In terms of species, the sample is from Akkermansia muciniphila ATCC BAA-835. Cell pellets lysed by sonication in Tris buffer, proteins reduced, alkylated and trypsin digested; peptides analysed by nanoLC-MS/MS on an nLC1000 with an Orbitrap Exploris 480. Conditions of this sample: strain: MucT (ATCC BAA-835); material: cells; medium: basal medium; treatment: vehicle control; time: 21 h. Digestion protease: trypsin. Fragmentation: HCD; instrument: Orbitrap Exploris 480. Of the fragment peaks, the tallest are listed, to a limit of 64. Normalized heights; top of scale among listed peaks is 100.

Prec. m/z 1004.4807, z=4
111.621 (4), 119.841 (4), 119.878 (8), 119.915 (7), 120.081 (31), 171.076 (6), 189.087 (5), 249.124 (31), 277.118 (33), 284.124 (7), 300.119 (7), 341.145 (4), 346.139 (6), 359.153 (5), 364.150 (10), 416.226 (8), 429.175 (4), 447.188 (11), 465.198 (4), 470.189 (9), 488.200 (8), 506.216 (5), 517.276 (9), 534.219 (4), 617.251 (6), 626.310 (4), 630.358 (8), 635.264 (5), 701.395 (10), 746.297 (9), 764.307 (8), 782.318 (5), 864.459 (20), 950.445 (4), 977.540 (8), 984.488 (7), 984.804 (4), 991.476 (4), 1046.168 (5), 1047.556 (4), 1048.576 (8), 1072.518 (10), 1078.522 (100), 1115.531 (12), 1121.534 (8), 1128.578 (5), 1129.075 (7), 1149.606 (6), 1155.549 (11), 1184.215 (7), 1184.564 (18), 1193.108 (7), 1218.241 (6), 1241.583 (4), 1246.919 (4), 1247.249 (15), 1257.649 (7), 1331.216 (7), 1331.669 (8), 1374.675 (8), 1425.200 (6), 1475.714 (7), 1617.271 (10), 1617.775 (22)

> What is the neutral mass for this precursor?
With 1.00728 as the proton mass, (m/z − 1.00728) × 4 = 4013.894 Da.

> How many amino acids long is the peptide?
Length: 36 residues.

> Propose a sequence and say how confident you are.
FESTSTEPGETTSFEEYLTRMKEGQTAIYALTGPSR - very high

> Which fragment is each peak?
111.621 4 n/a
119.841 4 n/a
119.878 8 n/a
119.915 7 n/a
120.081 31 immonium F
171.076 6 internal-ST-H2O
189.087 5 internal-ST
249.124 31 a2
277.118 33 b2
284.124 7 internal-EPG
300.119 7 n/a
341.145 4 n/a
346.139 6 b3-H2O
359.153 5 n/a
364.150 10 b3
416.226 8 y4
429.175 4 n/a
447.188 11 b4-H2O
465.198 4 b4
470.189 9 n/a
488.200 8 n/a
506.216 5 n/a
517.276 9 y5
534.219 4 b5-H2O
617.251 6 n/a
626.310 4 n/a
630.358 8 y6
635.264 5 b6-H2O
701.395 10 y7
746.297 9 n/a
764.307 8 b7-H2O
782.318 5 b7
864.459 20 y8
950.445 4 n/a
977.540 8 y9
984.488 7 n/a
984.804 4 n/a
991.476 4 n/a
1046.168 5 y28^3+
1047.556 4 n/a
1048.576 8 y10
1072.518 10 n/a
1078.522 100 y29^3+
1115.531 12 n/a
1121.534 8 y30^3+
1128.578 5 y20^2+
1129.075 7 y20^2+ isotope
1149.606 6 y11
1155.549 11 n/a
1184.215 7 y32^3+
1184.564 18 n/a
1193.108 7 y21^2+
1218.241 6 n/a
1241.583 4 n/a
1246.919 4 y34^3+
1247.249 15 y34^3+ isotope
1257.649 7 y22^2+
1331.216 7 n/a
1331.669 8 n/a
1374.675 8 y24^2+
1425.200 6 y25^2+
1475.714 7 y26^2+
1617.271 10 y29^2+
1617.775 22 y29^2+ isotope

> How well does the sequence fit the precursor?
We calculate m/z 1004.4783, so the error is +2.4 ppm.

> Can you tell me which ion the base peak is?
m/z: 1078.522 | Ion: y29^3+ | Description: the last 29 residues (PGETTSFEEYLTRMKEGQTAIYALTGPSR), charge 3+

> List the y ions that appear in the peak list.
y4, y5, y6, y7, y8, y9, y10, y11, y20, y21, y22, y24, y25, y26, y28, y29, y30, y32 and y34.

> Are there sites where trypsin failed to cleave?
2 missed: after R20 and K22.